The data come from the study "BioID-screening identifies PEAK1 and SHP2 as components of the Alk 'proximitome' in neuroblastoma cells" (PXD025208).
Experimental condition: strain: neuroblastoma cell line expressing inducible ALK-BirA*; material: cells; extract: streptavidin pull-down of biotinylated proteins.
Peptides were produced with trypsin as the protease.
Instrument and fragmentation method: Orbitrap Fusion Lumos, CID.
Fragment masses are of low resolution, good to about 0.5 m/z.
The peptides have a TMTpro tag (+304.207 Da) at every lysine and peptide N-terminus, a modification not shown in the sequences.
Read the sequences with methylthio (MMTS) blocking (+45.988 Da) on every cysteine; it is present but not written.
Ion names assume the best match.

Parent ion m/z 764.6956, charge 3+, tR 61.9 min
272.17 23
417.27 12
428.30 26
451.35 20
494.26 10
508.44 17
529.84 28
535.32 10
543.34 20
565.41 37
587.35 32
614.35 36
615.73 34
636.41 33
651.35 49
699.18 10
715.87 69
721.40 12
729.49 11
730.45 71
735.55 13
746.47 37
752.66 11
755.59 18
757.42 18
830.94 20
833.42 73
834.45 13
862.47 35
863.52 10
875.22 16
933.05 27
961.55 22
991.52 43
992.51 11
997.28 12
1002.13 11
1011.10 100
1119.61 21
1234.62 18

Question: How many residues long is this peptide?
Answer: It contains 19 residues.

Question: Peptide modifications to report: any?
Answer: No modification to report.

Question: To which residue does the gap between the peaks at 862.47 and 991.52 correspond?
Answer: The gap comes to 129.05. The residue that fits is glutamate (E), residue mass 129.04.

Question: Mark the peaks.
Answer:
- 1011.10: b17^2
- 833.42: b4
- 730.45: y15^2
- 715.87: b11^2
- 651.35: b10^2
- 991.52: y9
- 614.35: y6
- 862.47: y8
- 615.73: b9^2
- 587.35: b8^2
- 529.84: b7^2
- 933.05: b15^2
- 428.30: y4
- 272.17: y2
- 961.55: b16^2
- 1119.61: y11
- 830.94: b13-H2O^2
- 543.34: y5
- 1234.62: y12
- 757.42: b12-H2O^2
- 834.45: b4 isotope
- 417.27: b4^2
- 721.40: y15-H2O^2
- 1002.13: b17-H2O^2
- 992.51: y9 isotope
- 863.52: y8 isotope
- 494.26: b6^2

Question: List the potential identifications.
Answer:
1. HLCEPGADGAETFADGVPR (0.99)